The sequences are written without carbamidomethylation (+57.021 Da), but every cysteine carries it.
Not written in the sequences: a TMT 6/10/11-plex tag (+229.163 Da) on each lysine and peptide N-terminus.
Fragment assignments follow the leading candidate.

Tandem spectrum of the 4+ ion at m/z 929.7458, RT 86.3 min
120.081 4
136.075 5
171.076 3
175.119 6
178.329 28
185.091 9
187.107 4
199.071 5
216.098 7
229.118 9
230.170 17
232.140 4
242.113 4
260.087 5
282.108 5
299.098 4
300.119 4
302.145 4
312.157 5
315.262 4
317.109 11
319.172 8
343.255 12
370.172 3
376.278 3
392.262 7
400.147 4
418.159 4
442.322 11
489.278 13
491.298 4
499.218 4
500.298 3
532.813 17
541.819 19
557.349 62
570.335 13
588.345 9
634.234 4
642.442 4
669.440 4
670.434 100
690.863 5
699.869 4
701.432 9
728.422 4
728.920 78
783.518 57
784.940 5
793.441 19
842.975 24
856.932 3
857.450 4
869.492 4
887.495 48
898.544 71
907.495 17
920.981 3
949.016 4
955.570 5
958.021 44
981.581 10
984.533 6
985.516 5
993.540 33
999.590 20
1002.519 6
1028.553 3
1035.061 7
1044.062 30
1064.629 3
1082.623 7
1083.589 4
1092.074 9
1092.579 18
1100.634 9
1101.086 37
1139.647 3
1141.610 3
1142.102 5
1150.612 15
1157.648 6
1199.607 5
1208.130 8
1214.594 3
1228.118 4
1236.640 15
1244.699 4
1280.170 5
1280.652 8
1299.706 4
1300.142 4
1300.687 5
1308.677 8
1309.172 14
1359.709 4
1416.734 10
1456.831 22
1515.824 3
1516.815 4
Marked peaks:
y1 +R 175.119
y2 +G 232.140
y3 +S 319.172
y5 +GL 489.278
y6 +V 588.345
y7 +I 701.432
y9 +GE 887.495
y10 +D 1002.519
y12 +PK 1456.831
y12++ 728.920
y13++ +E 793.441
y14++ +V 842.975
y15++ +E 907.495
y16++ +T 958.021
y17++ +A 993.540
y18++ +T 1044.062
y19++ +N 1101.086
y20++ +V 1150.612
y21++ +D 1208.130
y22++ +G 1236.640
y23++ +S 1280.170
y24++ +G 1308.677
b1 +I 343.255
b2 +V 442.322
b3 +D 557.349
b4 +I 670.434
b5 +I 783.518
b6 +D 898.544
b7 +T 999.590
b8 +T 1100.634
b10 +GS 1244.699
b12 +GD 1416.734
y3-NH3 302.145
y6-H2O 570.335
y9-H2O 869.492
y16-H2O++ 949.016
y17-H2O++ 984.533
y18-H2O++ 1035.061
y19-H2O++ 1092.074
y19-NH3++ 1092.579
y20-H2O++ 1141.610
y20-NH3++ 1142.102
y21-NH3++ 1199.607
y22-NH3++ 1228.118
b7-H2O 981.581
b8-H2O 1082.623
b9-H2O 1139.647
a1 315.262
a4 642.442
int(NT) 216.098
int(DI) 229.118
int(SGD) 260.087
int(GSGD) 317.109
whole tag 230.170
y24++ M+1 1309.172
Putative IDs:
1. IVDIIDTTGSGDVNTATEVEPKDGEIVGLSGR, confident
Mods: only the fixed ones
Formula: C153[13C]8H269N39[15N]2O58
Intensity explained: 80%
Bonds covered: 28 of 31
Neutral mass: 3714.954 Da

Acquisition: Taxonomy: Homo sapiens. Sample conditions: material: cultured cells. Digestion of the proteins employed trypsin. Note that the data were acquired on Orbitrap Fusion Lumos with HCD fragmentation.